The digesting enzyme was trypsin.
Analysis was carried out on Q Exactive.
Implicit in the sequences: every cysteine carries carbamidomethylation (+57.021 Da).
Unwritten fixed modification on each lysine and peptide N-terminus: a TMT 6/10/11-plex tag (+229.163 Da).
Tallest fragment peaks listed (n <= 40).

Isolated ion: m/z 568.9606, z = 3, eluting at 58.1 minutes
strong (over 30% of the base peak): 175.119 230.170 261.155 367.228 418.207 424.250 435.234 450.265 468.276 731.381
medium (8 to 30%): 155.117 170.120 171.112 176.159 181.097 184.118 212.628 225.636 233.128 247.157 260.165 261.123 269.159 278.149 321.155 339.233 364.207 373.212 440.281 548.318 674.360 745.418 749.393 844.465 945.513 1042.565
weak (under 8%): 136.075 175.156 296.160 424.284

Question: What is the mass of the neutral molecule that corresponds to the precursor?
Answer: 1703.860 Da, which is the difference m/z − 1.00728 multiplied by 3.

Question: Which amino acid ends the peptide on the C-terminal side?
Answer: Residue: arginine (R).

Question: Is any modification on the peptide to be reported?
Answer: Yes (phosphorylation on S9).

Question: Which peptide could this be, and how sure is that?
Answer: HTPPTIGGS(+79.97)LPYR [good]

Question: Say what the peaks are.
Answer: 175.119: y1; 435.234: y3; 548.318: y4; 367.228: b1; 184.118: b1++; 468.276: b2; 321.155: y2-NH3; 418.207: y3-NH3; 674.360: y6-H3PO4; 731.381: y7-H3PO4; 844.465: y8-H3PO4; 945.513: y9-H3PO4; 1042.565: y10-H3PO4; 450.265: b2-H2O; 225.636: b2-H2O++; 745.418: b5-H2O; 373.212: b5-H2O++; 339.233: a1; 440.281: a2; 171.112: int(IG); 233.128: int(PY-CO); 261.123: int(PY); 278.149: int(TPP-H2O); 296.160: int(TPP); 136.075: Imm-Y; 230.170: intact tag

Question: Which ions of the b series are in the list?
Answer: b1 and b2.

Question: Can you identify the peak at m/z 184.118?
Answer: m/z 184.118 corresponds to b1++, i.e. the first residue (H), charge 2+.